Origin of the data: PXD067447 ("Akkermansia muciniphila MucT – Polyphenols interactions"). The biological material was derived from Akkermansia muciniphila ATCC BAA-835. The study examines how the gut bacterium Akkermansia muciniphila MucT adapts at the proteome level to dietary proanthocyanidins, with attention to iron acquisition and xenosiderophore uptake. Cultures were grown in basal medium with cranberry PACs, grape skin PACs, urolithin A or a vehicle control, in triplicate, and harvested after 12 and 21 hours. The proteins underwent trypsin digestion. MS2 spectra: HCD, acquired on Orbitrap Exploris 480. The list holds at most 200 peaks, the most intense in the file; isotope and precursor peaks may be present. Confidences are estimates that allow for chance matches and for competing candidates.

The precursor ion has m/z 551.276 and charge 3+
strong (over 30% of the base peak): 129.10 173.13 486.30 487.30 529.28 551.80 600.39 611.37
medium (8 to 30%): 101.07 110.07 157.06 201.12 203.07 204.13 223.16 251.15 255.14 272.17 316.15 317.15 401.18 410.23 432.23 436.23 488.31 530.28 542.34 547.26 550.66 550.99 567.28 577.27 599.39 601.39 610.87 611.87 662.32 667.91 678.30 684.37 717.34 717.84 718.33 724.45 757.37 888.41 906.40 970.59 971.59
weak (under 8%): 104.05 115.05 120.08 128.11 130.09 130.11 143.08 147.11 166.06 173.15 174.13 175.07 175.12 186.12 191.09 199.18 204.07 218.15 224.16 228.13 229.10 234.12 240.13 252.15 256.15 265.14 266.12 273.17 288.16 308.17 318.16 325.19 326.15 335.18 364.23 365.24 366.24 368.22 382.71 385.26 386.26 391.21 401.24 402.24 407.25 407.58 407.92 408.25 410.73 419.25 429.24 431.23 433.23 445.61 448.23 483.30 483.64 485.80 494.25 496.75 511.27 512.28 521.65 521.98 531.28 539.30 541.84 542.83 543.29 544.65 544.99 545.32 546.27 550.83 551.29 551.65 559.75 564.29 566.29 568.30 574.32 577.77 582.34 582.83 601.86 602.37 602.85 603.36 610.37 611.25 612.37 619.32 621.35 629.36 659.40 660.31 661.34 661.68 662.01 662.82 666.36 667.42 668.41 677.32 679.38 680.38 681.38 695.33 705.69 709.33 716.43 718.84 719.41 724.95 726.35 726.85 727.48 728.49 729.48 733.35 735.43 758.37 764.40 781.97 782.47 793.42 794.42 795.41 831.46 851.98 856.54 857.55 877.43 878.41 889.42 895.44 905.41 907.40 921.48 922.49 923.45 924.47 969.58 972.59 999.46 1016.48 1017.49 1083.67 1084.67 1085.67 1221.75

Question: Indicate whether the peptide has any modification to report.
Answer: None.

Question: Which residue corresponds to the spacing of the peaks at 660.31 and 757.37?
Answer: Gap of 97.06 observed, consistent with residue mass 97.05 for proline (P).

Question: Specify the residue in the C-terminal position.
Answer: Lysine (K).

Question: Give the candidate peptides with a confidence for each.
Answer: SLQGLHQMPMPPMGK, 99%

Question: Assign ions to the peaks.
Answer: imm. Q = 101.07, imm. M = 104.05, imm. H = 110.07, y1-18 = 129.10, y1-17 = 130.09, y1-18 M+1 = 130.11, y1 = 147.11, a2 = 173.13, a2 M+1 = 174.13, y2-18 = 186.12, b2 = 201.12, y2 = 204.13, y5(2+) = 265.14, int. GLH = 308.17, int. PMP = 326.15, y3 = 335.18, b7(2+) = 382.71, y4 = 432.23, y4 M+1 = 433.23, int. QGLH = 436.23, b8(2+) = 448.23, b9(2+) = 496.75, y5 = 529.28, y5 M+1 = 530.28, y10(2+) = 577.27, y10(2+) M+1 = 577.77, b6-17 = 619.32, y6 = 660.31, y12(2+) = 662.32, y12(2+) M+1 = 662.82, y13-17(2+) = 717.84, y13(2+) = 726.35, y13(2+) M+1 = 726.85, y7 = 757.37, y7 M+1 = 758.37, b7 = 764.40, b8-18 = 877.43, b8-17 = 878.41, y8 = 888.41, y8 M+1 = 889.42, b8 = 895.44, y9-17 = 999.46, y9 = 1016.48, y9 M+1 = 1017.49
Likely interfering peptide: SDLIHINQKLTIPR, charge 3, m/z 549.99; its peaks: y1 = 175.12, b2 = 203.07, y2 = 272.17, b3 = 316.15, y3 = 385.26, y4 = 486.30, b5 = 566.29, y5 = 599.39, b6 = 679.38, y6 = 727.48, b7 = 793.42, b8 = 921.48, y8 = 969.58